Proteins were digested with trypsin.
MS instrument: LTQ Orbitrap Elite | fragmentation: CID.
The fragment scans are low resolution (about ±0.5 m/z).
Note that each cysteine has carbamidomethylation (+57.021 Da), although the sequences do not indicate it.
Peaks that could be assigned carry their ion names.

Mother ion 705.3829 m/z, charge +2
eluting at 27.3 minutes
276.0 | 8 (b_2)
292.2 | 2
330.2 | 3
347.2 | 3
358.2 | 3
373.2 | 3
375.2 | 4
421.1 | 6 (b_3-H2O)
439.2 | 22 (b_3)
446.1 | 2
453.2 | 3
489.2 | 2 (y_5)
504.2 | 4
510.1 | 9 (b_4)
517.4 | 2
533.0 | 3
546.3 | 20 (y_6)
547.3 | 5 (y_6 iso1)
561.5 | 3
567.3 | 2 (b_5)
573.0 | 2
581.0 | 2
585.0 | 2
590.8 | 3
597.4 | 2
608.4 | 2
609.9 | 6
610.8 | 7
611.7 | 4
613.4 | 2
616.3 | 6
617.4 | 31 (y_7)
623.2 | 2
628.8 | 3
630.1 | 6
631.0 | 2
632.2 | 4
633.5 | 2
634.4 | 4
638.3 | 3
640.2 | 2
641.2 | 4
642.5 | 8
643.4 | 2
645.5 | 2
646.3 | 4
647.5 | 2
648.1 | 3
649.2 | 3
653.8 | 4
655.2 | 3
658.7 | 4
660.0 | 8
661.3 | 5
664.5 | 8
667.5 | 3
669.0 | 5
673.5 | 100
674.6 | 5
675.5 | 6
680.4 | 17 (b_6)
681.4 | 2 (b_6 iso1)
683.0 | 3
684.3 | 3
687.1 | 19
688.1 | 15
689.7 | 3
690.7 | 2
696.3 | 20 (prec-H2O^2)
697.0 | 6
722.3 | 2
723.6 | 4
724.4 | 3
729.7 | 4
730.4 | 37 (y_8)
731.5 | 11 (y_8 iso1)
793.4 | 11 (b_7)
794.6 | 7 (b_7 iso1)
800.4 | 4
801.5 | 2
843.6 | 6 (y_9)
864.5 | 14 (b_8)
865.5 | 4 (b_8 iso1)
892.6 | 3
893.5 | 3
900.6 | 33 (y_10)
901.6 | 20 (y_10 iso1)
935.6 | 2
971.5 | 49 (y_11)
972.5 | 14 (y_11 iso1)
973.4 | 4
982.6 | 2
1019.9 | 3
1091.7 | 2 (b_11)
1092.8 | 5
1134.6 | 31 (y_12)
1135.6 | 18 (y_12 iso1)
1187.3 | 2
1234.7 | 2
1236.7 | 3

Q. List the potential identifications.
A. M[Oxidation]KYAGILAGGIGSR
ID confidence: 0.99
Runners-up: -

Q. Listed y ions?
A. y5, y6, y7, y8, y9, y10, y11 and y12.

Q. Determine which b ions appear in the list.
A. b2, b3, b4, b5, b6, b7, b8 and b11.

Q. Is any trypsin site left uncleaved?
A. 1 left uncut: after K2.

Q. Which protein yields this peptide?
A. Ribitol-5-phosphate cytidylyltransferase 1 (tarI1, Q99WW8), residues 1 to 14.